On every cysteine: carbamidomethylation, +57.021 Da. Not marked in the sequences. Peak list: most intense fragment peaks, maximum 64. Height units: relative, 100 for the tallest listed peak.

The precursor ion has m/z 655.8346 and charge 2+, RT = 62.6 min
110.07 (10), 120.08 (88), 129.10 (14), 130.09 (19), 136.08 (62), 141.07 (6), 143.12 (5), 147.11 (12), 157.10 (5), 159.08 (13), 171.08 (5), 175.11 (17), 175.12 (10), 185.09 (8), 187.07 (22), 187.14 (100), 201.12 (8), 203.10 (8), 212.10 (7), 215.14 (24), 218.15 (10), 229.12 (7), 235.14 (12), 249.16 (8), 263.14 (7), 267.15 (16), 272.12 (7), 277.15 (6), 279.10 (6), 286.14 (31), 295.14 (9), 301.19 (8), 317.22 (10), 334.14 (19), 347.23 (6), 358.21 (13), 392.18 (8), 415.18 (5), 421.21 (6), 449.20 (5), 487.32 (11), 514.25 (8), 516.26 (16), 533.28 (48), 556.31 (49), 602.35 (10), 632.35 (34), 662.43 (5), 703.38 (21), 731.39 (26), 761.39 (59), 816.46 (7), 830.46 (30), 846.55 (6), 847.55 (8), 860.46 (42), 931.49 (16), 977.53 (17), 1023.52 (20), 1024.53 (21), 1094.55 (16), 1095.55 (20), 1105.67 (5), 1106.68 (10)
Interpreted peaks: 120.08 (imm(F)), 286.14 (internal-DGL), 830.46 (y8), 731.39 (y7), 187.07 (b2), 334.14 (b3), 130.09 (y1-NH3), 977.53 (y9), 129.10 (y1-H2O), 159.08 (a2), 147.11 (y1), 487.32 (y5), 218.15 (y2), 317.22 (y3), 602.35 (y6), 201.12 (y2-NH3), 415.18 (internal-EDGL)
Match: GEFFVEDGLVAK (very high)
Mods: none; Theoretical neutral mass: 1309.6554 Da; Matched intensity: 30%; Precursor neutral mass: 1309.655 Da
Apparently also in the isolation window: TIYNLFPTGPGK, charge 2, m/z 654.35; its peaks: 215.14 (b2), 301.19 (y3), 358.21 (y4), 556.31 (y6), 703.38 (y7), 816.46 (y8)

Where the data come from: enzyme=trypsin. Tandem mass spectra were obtained on Orbitrap Exploris 480 by means of HCD fragmentation.